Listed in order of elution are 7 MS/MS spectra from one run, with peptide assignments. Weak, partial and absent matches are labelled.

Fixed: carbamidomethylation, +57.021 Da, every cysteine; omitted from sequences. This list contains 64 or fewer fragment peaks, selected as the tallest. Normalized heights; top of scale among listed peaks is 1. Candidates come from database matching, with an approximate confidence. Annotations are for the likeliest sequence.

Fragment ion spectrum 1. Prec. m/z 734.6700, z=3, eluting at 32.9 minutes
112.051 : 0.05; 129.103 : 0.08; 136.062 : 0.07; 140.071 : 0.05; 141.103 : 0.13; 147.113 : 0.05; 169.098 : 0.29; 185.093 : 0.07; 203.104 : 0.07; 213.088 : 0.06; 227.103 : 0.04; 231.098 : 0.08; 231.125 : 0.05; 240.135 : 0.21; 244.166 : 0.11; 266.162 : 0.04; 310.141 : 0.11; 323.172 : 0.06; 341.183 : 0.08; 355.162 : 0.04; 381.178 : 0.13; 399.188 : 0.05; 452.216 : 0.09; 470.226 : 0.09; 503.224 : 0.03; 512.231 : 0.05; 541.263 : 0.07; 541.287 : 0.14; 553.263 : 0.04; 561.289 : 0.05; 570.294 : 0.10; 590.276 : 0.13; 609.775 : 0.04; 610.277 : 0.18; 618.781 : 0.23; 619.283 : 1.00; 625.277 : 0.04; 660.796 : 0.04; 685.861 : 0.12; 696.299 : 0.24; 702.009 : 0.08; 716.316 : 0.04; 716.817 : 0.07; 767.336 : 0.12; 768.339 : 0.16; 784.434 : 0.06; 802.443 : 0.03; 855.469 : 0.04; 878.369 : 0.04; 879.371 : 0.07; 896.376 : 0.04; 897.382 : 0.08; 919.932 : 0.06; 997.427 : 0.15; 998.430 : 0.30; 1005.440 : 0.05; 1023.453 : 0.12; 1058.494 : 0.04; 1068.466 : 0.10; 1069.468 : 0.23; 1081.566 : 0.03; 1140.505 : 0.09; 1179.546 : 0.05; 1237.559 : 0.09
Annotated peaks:
m/z 147.113: y_1+
m/z 244.166: y_5++
m/z 1179.546: y_13+
m/z 590.276: y_13++
m/z 266.162: b_2+
m/z 1023.453: b_11+
m/z 512.231: b_11++
m/z 625.277: b_13++
m/z 660.796: b_14++
m/z 129.103: y_1-H2O+
m/z 784.434: y_10-H3PO4+
m/z 855.469: y_11-H3PO4+
m/z 1081.566: y_13-H3PO4+
m/z 541.287: y_13-H3PO4++
m/z 919.932: y_22-H3PO4++
m/z 1005.440: b_11-H2O+
m/z 503.224: b_11-H2O++
m/z 702.009: parent-H3PO4+++
Ranking: {"KHPGGGESDASPEAGS(ph)GGGGVALK": 0.90}

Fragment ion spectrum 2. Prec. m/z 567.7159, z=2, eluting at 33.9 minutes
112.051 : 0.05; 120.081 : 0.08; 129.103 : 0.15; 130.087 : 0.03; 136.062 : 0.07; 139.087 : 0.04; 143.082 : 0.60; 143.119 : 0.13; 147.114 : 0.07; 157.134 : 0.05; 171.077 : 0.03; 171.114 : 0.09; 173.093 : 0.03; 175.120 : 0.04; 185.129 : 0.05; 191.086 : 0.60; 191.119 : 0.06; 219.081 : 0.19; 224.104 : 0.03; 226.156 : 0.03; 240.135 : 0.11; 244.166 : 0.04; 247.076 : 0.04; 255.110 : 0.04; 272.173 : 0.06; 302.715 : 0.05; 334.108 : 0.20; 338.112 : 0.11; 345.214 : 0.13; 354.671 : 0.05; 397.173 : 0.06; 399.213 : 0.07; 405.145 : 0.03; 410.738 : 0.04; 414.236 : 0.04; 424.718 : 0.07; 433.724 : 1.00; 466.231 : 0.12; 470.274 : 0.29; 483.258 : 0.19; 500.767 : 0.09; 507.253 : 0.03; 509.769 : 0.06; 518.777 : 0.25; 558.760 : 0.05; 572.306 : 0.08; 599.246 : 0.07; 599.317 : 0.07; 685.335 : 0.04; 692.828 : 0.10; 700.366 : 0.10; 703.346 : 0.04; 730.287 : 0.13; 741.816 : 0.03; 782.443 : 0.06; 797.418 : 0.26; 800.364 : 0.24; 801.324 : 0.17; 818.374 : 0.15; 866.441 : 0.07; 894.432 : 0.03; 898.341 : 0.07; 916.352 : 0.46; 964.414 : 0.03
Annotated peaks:
m/z 147.114: y_1+
m/z 345.214: y_3+
m/z 599.246: y_5+
m/z 730.287: y_6+
m/z 801.324: y_7+
m/z 916.352: y_8+
m/z 219.081: b_2+
m/z 334.108: b_3+
m/z 405.145: b_4+
m/z 129.103: y_1-H2O+
m/z 130.087: y_1-NH3+
m/z 414.236: y_4-H3PO4+
m/z 703.346: y_7-H3PO4+
m/z 818.374: y_8-H3PO4+
m/z 898.341: y_8-H2O+
m/z 191.086: a_2+
Ranking: {"SMDAMSS(ph)PTK": 0.95, "SMDAMS(ph)SPTK": 0.05}
Positional isomers that this scan does not fully resolve.

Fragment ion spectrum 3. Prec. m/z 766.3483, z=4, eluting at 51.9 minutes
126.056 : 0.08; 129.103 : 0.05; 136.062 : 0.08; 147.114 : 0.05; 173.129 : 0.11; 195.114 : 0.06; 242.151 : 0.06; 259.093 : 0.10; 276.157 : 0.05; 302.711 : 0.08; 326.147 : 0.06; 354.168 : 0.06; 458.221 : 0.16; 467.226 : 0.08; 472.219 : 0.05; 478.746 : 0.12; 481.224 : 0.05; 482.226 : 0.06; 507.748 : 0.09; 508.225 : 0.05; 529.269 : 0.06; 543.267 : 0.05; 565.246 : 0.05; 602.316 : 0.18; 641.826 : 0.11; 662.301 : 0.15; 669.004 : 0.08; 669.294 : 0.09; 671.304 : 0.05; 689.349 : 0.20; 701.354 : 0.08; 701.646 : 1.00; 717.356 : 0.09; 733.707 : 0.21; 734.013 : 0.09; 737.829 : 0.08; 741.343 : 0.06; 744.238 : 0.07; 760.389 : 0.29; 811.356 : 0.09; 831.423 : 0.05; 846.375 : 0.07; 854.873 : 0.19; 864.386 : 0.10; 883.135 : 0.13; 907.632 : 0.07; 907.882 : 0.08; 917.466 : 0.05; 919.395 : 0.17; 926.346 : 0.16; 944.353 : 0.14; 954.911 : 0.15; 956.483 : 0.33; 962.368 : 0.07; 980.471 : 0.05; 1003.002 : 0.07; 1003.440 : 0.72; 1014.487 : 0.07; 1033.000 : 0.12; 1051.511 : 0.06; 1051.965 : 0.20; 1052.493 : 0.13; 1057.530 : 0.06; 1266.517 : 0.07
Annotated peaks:
m/z 147.114: y_1+
m/z 276.157: y_2+
m/z 602.316: y_6+
m/z 689.349: y_7+
m/z 760.389: y_8+
m/z 831.423: y_9+
m/z 259.093: b_2+
m/z 129.103: y_1-H2O+
m/z 1014.487: y_12-H3PO4+
m/z 507.748: y_12-H3PO4++
m/z 543.267: y_13-H3PO4++
m/z 1033.000: y_23-H3PO4++
m/z 354.168: b_3-H2O+
m/z 482.226: b_4-H2O+
m/z 811.356: b_8-H2O+
Ranking: {"EELQANGSAPAADKEEPAAAGS(ph)GAASPSAAEK": 0.90}

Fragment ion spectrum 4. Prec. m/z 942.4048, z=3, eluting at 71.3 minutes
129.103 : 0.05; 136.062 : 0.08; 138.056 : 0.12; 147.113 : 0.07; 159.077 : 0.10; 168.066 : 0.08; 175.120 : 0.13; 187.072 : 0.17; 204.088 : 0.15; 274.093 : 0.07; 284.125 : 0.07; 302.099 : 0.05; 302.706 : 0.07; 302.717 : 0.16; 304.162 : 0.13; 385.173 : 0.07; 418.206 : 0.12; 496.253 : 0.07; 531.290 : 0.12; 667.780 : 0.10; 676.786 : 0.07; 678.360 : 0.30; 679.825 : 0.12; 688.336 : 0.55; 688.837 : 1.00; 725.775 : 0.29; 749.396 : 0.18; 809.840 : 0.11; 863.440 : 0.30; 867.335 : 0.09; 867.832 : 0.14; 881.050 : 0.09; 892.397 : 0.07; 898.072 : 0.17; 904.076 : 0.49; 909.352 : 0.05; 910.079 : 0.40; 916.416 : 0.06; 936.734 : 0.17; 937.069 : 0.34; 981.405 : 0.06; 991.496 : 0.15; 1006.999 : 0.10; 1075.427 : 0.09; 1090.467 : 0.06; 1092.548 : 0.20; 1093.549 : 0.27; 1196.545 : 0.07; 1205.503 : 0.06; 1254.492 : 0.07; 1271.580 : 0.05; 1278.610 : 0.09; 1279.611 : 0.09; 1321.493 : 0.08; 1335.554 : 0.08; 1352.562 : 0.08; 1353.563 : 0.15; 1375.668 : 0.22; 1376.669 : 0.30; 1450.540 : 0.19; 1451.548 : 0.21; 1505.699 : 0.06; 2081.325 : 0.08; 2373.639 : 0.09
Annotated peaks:
m/z 175.120: y_1+
m/z 304.162: y_2+
m/z 418.206: y_3+
m/z 531.290: y_4+
m/z 678.360: y_5+
m/z 749.396: y_6+
m/z 863.440: y_7+
m/z 991.496: y_8+
m/z 496.253: y_8++
m/z 1092.548: y_9+
m/z 1278.610: y_11+
m/z 1375.668: y_12+
m/z 688.336: y_12++
m/z 187.072: b_2+
m/z 302.099: b_3+
m/z 1321.493: b_11+
m/z 1450.540: b_12+
m/z 725.775: b_12++
m/z 867.335: b_15++
m/z 679.825: y_12-NH3++
m/z 1352.562: b_12-H3PO4+
m/z 676.786: b_12-H3PO4++
m/z 909.352: b_16-NH3++
m/z 159.077: a_2+
m/z 936.734: parent-NH3+++
m/z 284.125: int. EPG
m/z 385.173: int. PGET
m/z 867.832: b_15++ isotope
m/z 937.069: parent-NH3+++ isotope
m/z 1279.611: y_11+ isotope
m/z 1376.669: y_12+ isotope
m/z 1451.548: b_12+ isotope
Ranking: {"GEDS(ph)SEEKHLEEPGETQNAFLNER": 0.55, "GEDSS(ph)EEKHLEEPGETQNAFLNER": 0.45}
Positional isomers that this scan does not fully resolve.

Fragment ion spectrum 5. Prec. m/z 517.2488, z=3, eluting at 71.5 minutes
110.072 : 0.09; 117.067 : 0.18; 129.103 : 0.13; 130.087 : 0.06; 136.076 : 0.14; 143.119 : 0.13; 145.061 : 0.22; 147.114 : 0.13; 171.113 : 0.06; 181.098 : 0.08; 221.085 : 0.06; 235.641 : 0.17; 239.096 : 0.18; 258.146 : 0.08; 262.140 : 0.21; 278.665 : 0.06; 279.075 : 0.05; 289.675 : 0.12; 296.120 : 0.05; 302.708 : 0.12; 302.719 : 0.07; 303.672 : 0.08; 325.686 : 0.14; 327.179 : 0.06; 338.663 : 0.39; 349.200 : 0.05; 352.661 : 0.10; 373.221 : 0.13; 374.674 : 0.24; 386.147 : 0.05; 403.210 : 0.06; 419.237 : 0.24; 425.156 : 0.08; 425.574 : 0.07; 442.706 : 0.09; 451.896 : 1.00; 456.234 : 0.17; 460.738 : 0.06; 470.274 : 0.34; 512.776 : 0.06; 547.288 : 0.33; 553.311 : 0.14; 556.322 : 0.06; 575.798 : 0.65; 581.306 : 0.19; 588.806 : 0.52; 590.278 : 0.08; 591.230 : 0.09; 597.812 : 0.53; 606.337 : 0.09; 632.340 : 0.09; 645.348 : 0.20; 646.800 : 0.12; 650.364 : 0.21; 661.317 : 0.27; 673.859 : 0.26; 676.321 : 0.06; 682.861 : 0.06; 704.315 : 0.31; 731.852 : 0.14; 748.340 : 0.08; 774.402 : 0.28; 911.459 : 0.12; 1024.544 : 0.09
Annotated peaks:
m/z 147.114: y_1+
m/z 262.140: y_2+
m/z 590.278: y_5+
m/z 661.317: y_6+
m/z 774.402: y_7+
m/z 911.459: y_8+
m/z 456.234: y_8++
m/z 1024.544: y_9+
m/z 512.776: y_9++
m/z 646.800: y_11++
m/z 731.852: y_13++
m/z 145.061: b_2+
m/z 258.146: b_3+
m/z 129.103: y_1-H2O+
m/z 130.087: y_1-NH3+
m/z 547.288: y_10-H3PO4++
m/z 597.812: y_11-H3PO4++
m/z 682.861: y_13-H3PO4++
m/z 117.067: a_2+
m/z 110.072: H immonium
Ranking: {"SGLTS(ph)LHLAAQEDK": 0.95, "SGLT(ph)SLHLAAQEDK": 0.05}
Positional isomers that this scan does not fully resolve.

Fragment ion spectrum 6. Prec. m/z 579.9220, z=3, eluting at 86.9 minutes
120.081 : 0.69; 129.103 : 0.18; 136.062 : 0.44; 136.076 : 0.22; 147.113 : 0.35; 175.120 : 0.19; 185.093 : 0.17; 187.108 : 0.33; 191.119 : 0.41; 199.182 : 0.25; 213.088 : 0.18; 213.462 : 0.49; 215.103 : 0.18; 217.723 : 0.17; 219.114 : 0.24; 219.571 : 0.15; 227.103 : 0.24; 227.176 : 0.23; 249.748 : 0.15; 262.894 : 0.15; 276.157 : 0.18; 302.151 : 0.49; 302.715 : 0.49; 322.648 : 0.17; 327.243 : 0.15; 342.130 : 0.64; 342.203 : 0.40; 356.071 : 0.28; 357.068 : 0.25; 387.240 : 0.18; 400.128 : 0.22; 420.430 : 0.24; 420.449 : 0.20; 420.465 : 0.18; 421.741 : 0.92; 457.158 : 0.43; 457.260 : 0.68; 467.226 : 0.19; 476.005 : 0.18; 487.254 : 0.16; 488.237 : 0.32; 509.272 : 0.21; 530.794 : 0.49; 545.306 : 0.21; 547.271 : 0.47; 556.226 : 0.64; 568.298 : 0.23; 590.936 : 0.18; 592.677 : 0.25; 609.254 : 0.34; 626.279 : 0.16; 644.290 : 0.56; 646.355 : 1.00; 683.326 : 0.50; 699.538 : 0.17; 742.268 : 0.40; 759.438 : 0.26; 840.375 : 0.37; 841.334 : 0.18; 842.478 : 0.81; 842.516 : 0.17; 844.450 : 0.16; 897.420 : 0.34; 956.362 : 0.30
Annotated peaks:
m/z 147.113: y_1+
m/z 276.157: y_2+
m/z 488.237: y_4+
m/z 742.268: y_6+
m/z 841.334: y_7+
m/z 956.362: y_8+
m/z 227.176: b_2+
m/z 342.203: b_3+
m/z 568.298: b_5+
m/z 683.326: b_6+
m/z 897.420: b_8+
m/z 129.103: y_1-H2O+
m/z 644.290: y_6-H3PO4+
m/z 322.648: y_6-H3PO4++
m/z 199.182: a_2+
m/z 342.130: int. DPE
m/z 457.158: int. DPED
m/z 556.226: int. PEDVD
Ranking: {"LLDPEDVDVSS(ph)PDEK": 0.90, "LLDPEDVDVS(ph)SPDEK": 0.10}
Positional isomers that this scan does not fully resolve.

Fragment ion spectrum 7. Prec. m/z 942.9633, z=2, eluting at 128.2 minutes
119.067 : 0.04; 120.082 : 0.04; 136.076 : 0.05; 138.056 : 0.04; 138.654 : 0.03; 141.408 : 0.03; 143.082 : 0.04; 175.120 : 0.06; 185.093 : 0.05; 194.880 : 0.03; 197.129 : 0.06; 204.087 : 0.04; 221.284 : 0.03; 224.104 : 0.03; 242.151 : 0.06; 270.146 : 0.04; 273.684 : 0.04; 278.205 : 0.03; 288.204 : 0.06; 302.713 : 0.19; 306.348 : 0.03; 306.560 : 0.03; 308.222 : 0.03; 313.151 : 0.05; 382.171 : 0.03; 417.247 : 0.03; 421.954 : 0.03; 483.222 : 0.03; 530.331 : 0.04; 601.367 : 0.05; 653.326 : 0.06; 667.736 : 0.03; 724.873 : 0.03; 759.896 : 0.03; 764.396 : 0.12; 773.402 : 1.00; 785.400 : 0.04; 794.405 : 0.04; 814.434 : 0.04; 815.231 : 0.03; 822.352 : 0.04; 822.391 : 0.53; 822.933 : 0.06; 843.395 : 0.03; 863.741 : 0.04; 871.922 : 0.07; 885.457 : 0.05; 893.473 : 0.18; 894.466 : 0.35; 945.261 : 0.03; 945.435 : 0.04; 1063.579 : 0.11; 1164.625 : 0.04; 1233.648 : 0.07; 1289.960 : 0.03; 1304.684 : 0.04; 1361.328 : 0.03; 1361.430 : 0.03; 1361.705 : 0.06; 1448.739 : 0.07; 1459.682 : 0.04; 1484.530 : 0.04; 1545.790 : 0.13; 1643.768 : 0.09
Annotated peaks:
m/z 175.120: y_1+
m/z 288.204: y_2+
m/z 417.247: y_3+
m/z 530.331: y_4+
m/z 601.367: y_5+
m/z 893.473: y_7+
m/z 1063.579: y_9+
m/z 1164.625: y_10+
m/z 1459.682: y_13+
m/z 1643.768: y_15+
m/z 822.391: y_15++
m/z 871.922: y_16++
m/z 143.082: b_2+
m/z 242.151: b_3+
m/z 822.352: b_9+
m/z 1233.648: y_11-H3PO4+
m/z 1304.684: y_12-H3PO4+
m/z 1361.705: y_13-H3PO4+
m/z 1448.739: y_14-H3PO4+
m/z 724.873: y_14-H3PO4++
m/z 1545.790: y_15-H3PO4+
m/z 773.402: y_15-H3PO4++
m/z 822.933: y_16-H3PO4++
m/z 894.466: b_11-H3PO4+
m/z 185.093: int. PS
m/z 197.129: int. VP
m/z 313.151: int. PSGA
m/z 136.076: Y immonium
Ranking: {"AAVPSGAS(ph)TGIYEALELR": 0.98}

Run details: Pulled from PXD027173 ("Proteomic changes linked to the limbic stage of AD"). The specimen is from Homo sapiens. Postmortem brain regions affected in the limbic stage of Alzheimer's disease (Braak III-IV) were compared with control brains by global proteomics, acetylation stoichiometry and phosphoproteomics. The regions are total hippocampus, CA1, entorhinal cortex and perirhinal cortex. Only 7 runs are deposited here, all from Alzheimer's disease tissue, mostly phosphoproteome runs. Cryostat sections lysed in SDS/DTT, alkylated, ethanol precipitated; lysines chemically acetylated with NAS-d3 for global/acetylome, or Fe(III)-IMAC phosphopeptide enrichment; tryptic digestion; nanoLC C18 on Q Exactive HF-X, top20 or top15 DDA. Peptides were generated by digestion with trypsin. Fragmentation used: HCD.